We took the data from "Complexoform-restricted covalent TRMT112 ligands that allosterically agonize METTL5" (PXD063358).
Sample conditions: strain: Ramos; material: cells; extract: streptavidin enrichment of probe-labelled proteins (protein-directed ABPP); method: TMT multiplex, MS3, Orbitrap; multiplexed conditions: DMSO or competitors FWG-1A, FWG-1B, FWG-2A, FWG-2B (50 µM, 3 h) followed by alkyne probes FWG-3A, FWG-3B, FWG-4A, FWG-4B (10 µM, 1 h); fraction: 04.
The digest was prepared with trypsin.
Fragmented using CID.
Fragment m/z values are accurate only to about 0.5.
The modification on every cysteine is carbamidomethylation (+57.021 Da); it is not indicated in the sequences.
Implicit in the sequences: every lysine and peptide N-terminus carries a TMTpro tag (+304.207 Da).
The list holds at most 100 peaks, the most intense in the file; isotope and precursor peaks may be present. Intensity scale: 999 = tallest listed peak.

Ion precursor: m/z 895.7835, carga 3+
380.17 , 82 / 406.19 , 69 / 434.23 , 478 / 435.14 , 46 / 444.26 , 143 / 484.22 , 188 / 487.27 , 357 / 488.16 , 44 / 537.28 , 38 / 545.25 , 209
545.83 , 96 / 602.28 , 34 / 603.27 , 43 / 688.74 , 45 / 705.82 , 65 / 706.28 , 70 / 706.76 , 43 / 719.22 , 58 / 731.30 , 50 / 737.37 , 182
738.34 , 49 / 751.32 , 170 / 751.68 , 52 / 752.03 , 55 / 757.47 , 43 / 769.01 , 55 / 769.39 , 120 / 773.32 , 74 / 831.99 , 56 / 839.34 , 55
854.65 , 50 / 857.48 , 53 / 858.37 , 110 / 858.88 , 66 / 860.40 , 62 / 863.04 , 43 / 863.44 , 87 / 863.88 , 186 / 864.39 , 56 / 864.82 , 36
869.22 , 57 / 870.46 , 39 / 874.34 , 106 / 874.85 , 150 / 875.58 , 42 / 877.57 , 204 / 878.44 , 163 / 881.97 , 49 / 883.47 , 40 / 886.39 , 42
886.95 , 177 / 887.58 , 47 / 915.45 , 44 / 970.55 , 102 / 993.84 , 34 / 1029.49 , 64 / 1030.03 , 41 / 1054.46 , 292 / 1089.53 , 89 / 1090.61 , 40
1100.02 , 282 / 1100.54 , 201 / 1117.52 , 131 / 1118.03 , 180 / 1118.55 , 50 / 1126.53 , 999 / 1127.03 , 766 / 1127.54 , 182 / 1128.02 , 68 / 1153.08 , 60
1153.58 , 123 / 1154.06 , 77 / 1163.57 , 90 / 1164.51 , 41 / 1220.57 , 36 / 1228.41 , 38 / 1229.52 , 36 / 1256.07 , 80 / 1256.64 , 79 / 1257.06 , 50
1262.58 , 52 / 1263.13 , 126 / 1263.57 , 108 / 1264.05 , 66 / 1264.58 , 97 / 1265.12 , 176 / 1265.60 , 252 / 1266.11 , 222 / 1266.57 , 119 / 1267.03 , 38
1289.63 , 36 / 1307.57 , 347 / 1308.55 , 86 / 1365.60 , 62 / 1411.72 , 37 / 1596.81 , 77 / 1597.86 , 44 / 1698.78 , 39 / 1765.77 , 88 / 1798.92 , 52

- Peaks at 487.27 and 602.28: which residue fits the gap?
  The interval measures 115.01 and matches aspartate (D), residue mass 115.03.

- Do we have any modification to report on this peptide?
  No.

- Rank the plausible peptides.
  EPPASALPGSQAADSDREDAAVAR
Confidence in the match: 99%

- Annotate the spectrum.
  1126.53 y23^2, 434.23 b1, 487.27 y5, 1100.02 b19^2, 545.25 y10^2, 444.26 y8^2, 1117.52 y23-18^2, 858.37 y17^2, 970.55 b7, 1089.53 y10, 1256.07 b23^2, 1596.81 b14, 406.19 a1, 1029.49 y21^2, 857.48 b6, 1798.92 b16, 731.30 y7, 887.58 y8, 435.14 b1 isotope, 488.16 y5 isotope, 1597.86 b14 isotope, 1090.61 y10 isotope, 1220.57 b22^2, 602.28 y6

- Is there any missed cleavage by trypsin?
  It contains 1, located after R17.

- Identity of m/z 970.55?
  You are looking at b7 at m/z 970.55, which corresponds to the first 7 residues (EPPASAL), charge 1+.